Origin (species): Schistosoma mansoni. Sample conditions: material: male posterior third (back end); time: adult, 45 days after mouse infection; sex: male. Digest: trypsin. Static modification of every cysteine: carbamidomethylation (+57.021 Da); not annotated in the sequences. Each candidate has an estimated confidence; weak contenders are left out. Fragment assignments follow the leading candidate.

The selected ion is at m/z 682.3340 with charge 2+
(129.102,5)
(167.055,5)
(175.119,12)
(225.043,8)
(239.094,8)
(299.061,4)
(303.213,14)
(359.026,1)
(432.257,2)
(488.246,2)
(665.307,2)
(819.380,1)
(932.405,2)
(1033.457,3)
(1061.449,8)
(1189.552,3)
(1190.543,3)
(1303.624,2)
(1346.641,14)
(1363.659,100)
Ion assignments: y1+ +R 175.119, y2+ +K 303.213, y3+ +E 432.257, b8+ 932.405, b9+ +E 1061.449, b10+ +K 1189.552, a9+ 1033.457, p+ 1363.659
Match: M[+15.9949]SRPLSDQ[+0.9840]EKR [toss-up, 50%]; MSRP[+15.9949]LSDQ[+0.9840]EKR [long shot, 10%]; something else [toss-up, 40%]
The site of the modification is ambiguous.